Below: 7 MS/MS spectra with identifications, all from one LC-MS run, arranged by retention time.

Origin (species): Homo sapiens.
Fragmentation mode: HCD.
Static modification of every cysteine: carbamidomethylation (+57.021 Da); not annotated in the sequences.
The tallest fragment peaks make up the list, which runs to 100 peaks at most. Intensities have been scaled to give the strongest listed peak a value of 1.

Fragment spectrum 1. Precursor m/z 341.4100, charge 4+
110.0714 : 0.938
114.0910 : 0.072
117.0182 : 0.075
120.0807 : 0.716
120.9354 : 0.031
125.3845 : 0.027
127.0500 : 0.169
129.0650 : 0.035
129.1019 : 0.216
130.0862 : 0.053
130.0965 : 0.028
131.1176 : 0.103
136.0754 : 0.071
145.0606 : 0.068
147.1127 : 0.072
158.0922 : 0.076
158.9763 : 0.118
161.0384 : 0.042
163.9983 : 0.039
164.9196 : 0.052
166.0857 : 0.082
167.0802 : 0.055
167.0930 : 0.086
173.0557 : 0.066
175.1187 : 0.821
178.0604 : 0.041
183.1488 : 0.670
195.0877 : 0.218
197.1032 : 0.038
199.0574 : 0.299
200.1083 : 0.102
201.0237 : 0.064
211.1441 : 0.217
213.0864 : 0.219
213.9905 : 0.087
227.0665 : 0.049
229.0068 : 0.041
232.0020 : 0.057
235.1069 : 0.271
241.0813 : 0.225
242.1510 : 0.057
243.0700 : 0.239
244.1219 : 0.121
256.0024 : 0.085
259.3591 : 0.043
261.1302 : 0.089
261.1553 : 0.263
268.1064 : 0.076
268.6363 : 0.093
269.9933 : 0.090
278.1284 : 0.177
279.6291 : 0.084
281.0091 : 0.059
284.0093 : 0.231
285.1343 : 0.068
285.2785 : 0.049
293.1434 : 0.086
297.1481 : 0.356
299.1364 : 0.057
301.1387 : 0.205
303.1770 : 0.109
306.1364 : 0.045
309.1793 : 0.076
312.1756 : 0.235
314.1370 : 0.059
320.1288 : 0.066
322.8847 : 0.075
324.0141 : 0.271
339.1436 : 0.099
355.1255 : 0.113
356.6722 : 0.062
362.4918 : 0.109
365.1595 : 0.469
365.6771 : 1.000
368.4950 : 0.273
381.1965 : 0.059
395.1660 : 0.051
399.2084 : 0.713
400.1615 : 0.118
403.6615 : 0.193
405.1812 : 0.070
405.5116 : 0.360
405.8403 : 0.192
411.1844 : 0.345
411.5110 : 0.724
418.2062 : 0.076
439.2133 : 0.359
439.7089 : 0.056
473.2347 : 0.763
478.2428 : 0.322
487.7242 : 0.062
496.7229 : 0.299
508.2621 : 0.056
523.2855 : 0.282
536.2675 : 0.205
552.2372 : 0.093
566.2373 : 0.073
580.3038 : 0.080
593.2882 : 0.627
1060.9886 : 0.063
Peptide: LQEDFHGHSHR
Confidence in the match: highly likely
Close rivals: nothing close
Molecular formula: C58H83N21O18
Precursor mass error: -8.5 ppm
Order taken from the database: L1-Q2
Identified fragments: 175.12: y1; 312.18: y2; 399.21: y3; 200.11: y3++; 536.27: y4; 268.64: y4++; 593.29: y5; 297.15: y5++; 365.68: y6++; 244.12: y6+++; 439.21: y7++; 293.14: y7+++; 496.72: y8++; 242.15: b2; 158.09: y1-NH3; 381.20: y3-H2O; 356.67: y6-H2O++; 487.72: y8-H2O++; 552.24: y9-H2O++; 405.18: b7-H2O++; 400.16: internal-DFH; 110.07: imm H; 120.08: imm F

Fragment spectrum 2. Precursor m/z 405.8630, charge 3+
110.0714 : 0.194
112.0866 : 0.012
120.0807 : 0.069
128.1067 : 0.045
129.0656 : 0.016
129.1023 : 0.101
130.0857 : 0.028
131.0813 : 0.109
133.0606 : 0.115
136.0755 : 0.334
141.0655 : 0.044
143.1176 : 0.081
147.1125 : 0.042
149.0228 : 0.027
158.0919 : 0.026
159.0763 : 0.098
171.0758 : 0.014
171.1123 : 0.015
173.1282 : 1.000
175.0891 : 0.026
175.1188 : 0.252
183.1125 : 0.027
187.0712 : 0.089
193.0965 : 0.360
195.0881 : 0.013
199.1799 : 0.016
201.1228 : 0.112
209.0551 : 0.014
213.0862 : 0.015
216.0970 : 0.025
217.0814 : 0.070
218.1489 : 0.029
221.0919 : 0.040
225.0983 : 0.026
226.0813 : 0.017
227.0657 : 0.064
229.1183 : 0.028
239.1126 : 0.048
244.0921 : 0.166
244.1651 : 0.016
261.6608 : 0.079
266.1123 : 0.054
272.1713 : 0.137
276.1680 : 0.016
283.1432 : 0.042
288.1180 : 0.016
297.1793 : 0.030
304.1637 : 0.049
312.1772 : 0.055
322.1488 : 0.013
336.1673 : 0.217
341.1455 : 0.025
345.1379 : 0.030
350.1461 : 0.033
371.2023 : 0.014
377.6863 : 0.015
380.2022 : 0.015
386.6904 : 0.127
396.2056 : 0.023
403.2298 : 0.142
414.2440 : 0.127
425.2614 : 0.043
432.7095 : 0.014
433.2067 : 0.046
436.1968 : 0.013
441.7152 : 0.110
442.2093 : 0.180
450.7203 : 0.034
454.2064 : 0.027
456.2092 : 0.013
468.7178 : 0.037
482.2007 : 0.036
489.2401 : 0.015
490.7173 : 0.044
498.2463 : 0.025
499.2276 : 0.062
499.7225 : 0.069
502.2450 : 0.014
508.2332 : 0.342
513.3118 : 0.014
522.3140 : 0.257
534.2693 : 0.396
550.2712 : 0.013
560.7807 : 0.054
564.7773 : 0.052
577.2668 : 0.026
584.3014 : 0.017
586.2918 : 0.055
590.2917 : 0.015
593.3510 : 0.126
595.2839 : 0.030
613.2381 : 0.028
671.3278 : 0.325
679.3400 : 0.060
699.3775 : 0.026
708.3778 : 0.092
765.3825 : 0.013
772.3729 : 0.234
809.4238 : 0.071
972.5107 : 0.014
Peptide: SLDQTHMVER
Confidence in the match: almost certain
Close rivals: nothing close
Molecular formula: C49H82N16O18S
Precursor mass error: -3.4 ppm
Order taken from the database: none
Identified fragments: 175.12: y1; 304.16: y2; 403.23: y3; 534.27: y4; 671.33: y5; 336.17: y5++; 772.37: y6; 386.69: y6++; 450.72: y7++; 508.23: y8++; 564.78: y9++; 201.12: b2; 158.09: y1-NH3; 377.69: y6-H2O++; 441.72: y7-H2O++; 442.21: y7-NH3++; 499.23: y8-H2O++; 499.72: y8-NH3++; 183.11: b2-H2O; 173.13: a2; 216.10: internal-DQ-CO; 229.12: internal-LD; 239.11: internal-TH; 244.09: internal-DQ; 345.14: internal-DQT; 482.20: internal-DQTH; 110.07: imm H; 112.09: imm R-NH3

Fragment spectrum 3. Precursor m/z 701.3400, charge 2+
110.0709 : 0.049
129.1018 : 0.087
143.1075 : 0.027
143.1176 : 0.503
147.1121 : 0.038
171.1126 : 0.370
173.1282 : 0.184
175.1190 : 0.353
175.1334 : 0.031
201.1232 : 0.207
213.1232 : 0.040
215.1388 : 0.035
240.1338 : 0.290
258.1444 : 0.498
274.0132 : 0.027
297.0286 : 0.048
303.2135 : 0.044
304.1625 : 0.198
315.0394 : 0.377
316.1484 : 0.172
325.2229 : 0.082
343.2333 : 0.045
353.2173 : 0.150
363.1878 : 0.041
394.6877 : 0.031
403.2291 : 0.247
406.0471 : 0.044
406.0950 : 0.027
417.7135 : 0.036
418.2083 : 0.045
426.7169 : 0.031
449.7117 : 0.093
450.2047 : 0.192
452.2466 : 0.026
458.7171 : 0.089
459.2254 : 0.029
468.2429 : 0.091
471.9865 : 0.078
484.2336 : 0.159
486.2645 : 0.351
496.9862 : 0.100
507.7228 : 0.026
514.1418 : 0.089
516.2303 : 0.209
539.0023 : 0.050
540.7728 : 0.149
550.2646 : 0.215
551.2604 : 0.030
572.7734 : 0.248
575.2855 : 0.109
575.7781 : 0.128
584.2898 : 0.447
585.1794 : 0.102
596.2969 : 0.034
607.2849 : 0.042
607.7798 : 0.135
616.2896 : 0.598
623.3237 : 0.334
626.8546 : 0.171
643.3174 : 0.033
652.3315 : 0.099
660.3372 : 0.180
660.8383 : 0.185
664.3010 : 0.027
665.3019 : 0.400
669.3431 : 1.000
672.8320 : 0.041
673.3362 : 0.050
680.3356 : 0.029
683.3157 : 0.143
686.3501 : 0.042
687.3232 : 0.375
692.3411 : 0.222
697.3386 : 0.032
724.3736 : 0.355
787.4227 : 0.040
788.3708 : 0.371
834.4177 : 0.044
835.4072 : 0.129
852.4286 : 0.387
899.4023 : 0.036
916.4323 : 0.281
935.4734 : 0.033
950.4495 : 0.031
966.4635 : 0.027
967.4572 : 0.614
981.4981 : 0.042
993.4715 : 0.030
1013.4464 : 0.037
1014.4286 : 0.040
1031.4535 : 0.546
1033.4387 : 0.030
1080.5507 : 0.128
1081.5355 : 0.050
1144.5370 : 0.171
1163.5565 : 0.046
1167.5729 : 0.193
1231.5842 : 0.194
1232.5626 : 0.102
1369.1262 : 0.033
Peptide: GLSLDQTHM[Oxidation]VER
Confidence in the match: almost certain
Close rivals: nothing close
Molecular formula: C57H96N18O21S
Precursor mass error: -4.5 ppm
Order taken from the database: none
Identified fragments: 175.12: y1; 304.16: y2; 403.23: y3; 550.26: y4; 687.32: y5; 788.37: y6; 394.69: y6++; 916.43: y7; 458.72: y7++; 1031.45: y8; 516.23: y8++; 1144.54: y9; 572.77: y9++; 1231.58: y10; 616.29: y10++; 672.83: y11++; 171.11: b2; 258.14: b3; 852.43: b8; 426.72: b8++; 486.26: y4-CH4SO; 623.32: y5-CH4SO; 724.37: y6-CH4SO; 899.40: y7-NH3; 449.71: y7-H2O++; 450.20: y7-NH3++; 967.46: y8-CH4SO; 1013.45: y8-H2O; 1014.43: y8-NH3; 484.23: y8-CH4SO++; 507.72: y8-NH3++; 540.77: y9-CH4SO++; 1167.57: y10-CH4SO; 584.29: y10-CH4SO++; 607.28: y10-H2O++; 607.78: y10-NH3++; 240.13: b3-H2O; 353.22: b4-H2O; 468.24: b5-H2O; 596.30: b6-H2O; 834.42: b8-H2O; 417.71: b8-H2O++; 143.12: a2; 669.34: precursor-CH4SO++; 692.34: precursor-H2O++; 173.13: internal-LS-CO; 201.12: internal-LS; 316.15: internal-SLD; 110.07: imm H; 673.34: y11++ iso1

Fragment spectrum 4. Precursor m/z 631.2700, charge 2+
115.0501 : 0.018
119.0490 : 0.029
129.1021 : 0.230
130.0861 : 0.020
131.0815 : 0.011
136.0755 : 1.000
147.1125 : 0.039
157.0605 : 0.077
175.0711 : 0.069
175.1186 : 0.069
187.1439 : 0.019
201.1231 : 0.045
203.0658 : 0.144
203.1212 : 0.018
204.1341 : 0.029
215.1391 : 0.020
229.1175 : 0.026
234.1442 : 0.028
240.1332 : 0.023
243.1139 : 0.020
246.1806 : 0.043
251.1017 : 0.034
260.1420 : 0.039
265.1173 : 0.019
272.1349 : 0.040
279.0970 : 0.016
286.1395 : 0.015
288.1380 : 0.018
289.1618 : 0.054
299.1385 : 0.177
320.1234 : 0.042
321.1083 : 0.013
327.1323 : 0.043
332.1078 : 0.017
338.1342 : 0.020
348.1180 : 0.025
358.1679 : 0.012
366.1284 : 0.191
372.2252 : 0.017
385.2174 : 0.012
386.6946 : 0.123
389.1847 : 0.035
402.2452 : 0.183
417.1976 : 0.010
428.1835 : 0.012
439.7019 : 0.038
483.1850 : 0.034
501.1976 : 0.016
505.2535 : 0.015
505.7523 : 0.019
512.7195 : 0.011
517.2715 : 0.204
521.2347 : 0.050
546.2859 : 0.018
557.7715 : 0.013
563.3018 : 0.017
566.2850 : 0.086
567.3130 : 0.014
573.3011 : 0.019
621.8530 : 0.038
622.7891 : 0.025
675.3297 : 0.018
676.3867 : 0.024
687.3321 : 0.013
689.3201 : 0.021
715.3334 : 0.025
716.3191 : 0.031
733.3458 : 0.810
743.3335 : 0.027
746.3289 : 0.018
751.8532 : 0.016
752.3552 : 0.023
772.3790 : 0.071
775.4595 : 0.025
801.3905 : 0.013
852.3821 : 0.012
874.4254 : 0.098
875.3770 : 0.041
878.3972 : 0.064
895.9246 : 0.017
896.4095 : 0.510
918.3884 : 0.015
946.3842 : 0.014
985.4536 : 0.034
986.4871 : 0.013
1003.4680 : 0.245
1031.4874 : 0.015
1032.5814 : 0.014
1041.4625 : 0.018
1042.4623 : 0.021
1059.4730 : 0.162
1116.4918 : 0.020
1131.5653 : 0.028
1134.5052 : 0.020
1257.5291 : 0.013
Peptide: SDYYTDDINR
Confidence in the match: almost certain
Close rivals: nothing close
Molecular formula: C53H76N14O22
Precursor mass error: -0.3 ppm
Order taken from the database: S1-D2, T5-D6
Identified fragments: 175.12: y1; 289.16: y2; 402.25: y3; 517.27: y4; 733.35: y6; 896.41: y7; 1059.47: y8; 203.07: b2; 366.13: b3; 272.13: y2-NH3; 385.22: y3-NH3; 715.33: y6-H2O; 716.32: y6-NH3; 358.17: y6-H2O++; 878.40: y7-H2O; 439.70: y7-H2O++; 1041.46: y8-H2O; 521.23: y8-H2O++; 348.12: b3-H2O; 175.07: a2; 338.13: a3; 201.12: internal-DI-CO; 229.12: internal-DI; 251.10: internal-DY-CO; 265.12: internal-YT; 279.10: internal-DY; 299.14: internal-YY-CO; 327.13: internal-YY; 332.11: internal-TDD; 428.18: internal-YYT; 136.08: imm Y; 1042.46: y8-H2O iso1

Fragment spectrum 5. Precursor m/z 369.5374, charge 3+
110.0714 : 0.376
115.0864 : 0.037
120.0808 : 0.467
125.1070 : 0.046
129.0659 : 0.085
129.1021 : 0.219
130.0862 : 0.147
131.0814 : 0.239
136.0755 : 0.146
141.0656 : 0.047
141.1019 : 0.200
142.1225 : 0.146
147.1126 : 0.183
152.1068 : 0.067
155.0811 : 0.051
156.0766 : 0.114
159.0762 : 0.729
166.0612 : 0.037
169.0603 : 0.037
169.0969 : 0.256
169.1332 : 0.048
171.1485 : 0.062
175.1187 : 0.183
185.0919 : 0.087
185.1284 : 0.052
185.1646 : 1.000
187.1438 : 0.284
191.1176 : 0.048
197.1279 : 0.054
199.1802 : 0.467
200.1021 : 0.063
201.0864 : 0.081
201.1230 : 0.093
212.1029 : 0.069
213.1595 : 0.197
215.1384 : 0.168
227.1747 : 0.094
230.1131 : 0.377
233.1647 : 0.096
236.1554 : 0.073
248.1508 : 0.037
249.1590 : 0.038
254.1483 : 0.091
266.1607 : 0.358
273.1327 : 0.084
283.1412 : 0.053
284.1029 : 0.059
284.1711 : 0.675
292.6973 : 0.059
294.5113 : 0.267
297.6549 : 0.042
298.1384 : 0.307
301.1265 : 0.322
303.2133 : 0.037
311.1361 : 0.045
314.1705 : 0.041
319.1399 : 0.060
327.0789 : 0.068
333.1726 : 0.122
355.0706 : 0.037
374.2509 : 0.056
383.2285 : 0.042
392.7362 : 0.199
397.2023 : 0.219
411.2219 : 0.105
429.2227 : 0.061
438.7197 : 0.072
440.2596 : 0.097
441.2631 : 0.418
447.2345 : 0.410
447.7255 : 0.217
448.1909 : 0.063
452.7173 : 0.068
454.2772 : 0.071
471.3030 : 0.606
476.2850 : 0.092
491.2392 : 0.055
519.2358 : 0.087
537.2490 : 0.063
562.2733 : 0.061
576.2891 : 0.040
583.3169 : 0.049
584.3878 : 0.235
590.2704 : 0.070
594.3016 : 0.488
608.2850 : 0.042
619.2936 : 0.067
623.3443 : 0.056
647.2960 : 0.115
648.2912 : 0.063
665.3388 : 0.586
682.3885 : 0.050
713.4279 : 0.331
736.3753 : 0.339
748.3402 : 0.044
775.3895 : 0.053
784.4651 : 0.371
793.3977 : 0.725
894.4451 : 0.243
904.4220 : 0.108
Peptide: VLTGAAFYHK
Confidence in the match: almost certain
Close rivals: nothing close
Molecular formula: C53H79N13O13
Precursor mass error: -1.5 ppm
Order taken from the database: V1-L2
Identified fragments: 147.11: y1; 284.17: y2; 447.23: y3; 594.30: y4; 297.65: y4++; 665.34: y5; 333.17: y5++; 736.38: y6; 793.40: y7; 397.20: y7++; 894.45: y8; 447.73: y8++; 213.16: b2; 129.10: y1-H2O; 130.09: y1-NH3; 266.16: y2-H2O; 429.22: y3-H2O; 576.29: y4-H2O; 438.72: y8-H2O++; 185.16: a2; 200.10: internal-GAA; 212.10: internal-TGA-H2O; 230.11: internal-TGA; 519.24: internal-AFYH; 110.07: imm H; 120.08: imm F; 136.08: imm Y

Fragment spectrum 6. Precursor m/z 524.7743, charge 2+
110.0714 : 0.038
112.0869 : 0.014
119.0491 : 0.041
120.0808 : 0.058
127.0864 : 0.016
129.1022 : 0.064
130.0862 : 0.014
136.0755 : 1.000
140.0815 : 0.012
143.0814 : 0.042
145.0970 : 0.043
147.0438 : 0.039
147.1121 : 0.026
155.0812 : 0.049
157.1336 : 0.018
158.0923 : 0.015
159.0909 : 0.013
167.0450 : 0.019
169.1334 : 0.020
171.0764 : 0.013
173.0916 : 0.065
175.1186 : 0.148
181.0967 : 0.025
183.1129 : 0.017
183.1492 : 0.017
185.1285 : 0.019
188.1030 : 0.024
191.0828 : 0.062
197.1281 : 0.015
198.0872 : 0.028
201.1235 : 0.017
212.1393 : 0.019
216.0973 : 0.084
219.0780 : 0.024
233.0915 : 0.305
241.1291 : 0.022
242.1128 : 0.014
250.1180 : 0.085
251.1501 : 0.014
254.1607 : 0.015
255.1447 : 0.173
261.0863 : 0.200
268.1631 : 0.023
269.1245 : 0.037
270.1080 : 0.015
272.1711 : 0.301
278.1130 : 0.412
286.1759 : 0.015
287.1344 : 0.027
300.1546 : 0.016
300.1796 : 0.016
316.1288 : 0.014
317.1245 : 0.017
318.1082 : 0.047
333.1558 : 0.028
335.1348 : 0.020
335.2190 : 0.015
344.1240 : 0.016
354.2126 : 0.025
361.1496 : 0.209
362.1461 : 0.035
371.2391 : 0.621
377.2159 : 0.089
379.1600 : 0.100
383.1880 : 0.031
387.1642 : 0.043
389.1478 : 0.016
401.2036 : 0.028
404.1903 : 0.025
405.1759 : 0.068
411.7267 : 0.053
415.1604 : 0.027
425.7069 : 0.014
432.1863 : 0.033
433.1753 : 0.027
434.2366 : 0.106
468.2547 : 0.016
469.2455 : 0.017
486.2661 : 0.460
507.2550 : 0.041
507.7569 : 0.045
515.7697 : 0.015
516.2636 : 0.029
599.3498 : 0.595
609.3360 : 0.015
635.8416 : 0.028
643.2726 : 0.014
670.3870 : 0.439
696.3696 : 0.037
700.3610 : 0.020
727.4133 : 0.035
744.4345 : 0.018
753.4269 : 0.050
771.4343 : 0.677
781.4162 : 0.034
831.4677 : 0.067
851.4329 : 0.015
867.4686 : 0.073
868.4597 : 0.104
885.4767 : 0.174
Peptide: YNTALDVPR
Confidence in the match: almost certain
Close rivals: nothing close
Molecular formula: C46H73N13O15
Precursor mass error: -0.8 ppm
Order taken from the database: none
Identified fragments: 175.12: y1; 272.17: y2; 371.24: y3; 486.27: y4; 599.35: y5; 300.18: y5++; 670.39: y6; 771.43: y7; 885.48: y8; 278.11: b2; 379.16: b3; 158.09: y1-NH3; 254.16: y2-H2O; 255.14: y2-NH3; 354.21: y3-NH3; 468.25: y4-H2O; 753.43: y7-H2O; 377.22: y7-H2O++; 867.47: y8-H2O; 434.24: y8-H2O++; 261.09: b2-NH3; 361.15: b3-H2O; 432.19: b4-H2O; 433.18: b4-NH3; 250.12: a2; 515.77: precursor-H2O++; 516.26: precursor-NH3++; 145.10: internal-TA-CO; 155.08: internal-TA-H2O; 157.13: internal-AL-CO; 169.13: internal-VP-CO; 173.09: internal-TA; 185.13: internal-AL; 188.10: internal-NT-CO; 197.13: internal-VP; 198.09: internal-NT-H2O; 216.10: internal-NT; 268.16: internal-TAL-H2O; 269.12: internal-NTA-H2O; 286.18: internal-TAL; 287.13: internal-NTA; 300.15: internal-ALD; 401.20: internal-TALD; 112.09: imm R-NH3; 136.08: imm Y

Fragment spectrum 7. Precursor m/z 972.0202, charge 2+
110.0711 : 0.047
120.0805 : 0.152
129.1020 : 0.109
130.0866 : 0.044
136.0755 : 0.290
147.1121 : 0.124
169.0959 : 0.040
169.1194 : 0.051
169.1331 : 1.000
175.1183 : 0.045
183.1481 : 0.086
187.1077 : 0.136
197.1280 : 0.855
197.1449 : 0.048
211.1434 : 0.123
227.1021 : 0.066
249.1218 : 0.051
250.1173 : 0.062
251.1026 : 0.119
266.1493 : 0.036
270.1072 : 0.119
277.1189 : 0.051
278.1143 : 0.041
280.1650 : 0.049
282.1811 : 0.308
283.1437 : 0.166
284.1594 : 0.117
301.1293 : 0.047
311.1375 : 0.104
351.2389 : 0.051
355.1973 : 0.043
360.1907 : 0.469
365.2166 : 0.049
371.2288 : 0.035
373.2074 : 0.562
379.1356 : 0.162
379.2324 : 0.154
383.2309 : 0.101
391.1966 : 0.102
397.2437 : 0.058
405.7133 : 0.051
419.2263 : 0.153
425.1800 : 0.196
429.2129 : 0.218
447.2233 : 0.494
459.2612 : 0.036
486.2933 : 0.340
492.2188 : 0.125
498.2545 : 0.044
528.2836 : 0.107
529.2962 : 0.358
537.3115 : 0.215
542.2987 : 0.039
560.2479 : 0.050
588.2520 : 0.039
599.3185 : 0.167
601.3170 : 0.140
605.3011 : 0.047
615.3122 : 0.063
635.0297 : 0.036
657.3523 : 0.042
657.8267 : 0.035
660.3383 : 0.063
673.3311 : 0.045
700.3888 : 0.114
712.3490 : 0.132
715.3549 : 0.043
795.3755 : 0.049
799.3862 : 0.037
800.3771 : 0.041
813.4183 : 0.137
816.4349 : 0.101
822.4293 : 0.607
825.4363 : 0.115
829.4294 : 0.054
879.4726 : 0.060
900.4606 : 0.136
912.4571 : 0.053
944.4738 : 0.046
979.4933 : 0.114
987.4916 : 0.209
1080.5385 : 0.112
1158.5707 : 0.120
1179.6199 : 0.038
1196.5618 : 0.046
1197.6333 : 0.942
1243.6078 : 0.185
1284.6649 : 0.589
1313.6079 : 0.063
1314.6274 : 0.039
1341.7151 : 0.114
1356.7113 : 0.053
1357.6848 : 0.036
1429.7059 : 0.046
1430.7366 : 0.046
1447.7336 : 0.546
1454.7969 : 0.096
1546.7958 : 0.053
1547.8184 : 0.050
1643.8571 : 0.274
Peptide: VSIPVYSPLSAEVDLPEK
Confidence in the match: almost certain
Close rivals: nothing close
Molecular formula: C89H143N19O29
Precursor mass error: -2.1 ppm
Order taken from the database: V1-S2, P8-L9, P16-E17
Identified fragments: 147.11: y1; 373.21: y3; 486.29: y4; 601.32: y5; 700.39: y6; 829.43: y7; 900.46: y8; 987.49: y9; 1197.63: y11; 599.32: y11++; 1284.66: y12; 1447.73: y13; 1546.80: y14; 1643.86: y15; 822.43: y15++; 187.11: b2; 397.24: b4; 129.10: y1-H2O; 130.09: y1-NH3; 355.20: y3-H2O; 1179.62: y11-H2O; 1429.71: y13-H2O; 715.35: y13-H2O++; 813.42: y15-H2O++; 169.10: b2-H2O; 282.18: b3-H2O; 379.23: b4-H2O; 169.13: internal-PV-CO; 183.15: internal-IP-CO; 197.13: internal-PV; 211.14: internal-IP; 227.10: internal-PE; 251.10: internal-YS; 360.19: internal-PVY; 447.22: internal-PVYS; 498.25: internal-PLSAE; 136.08: imm Y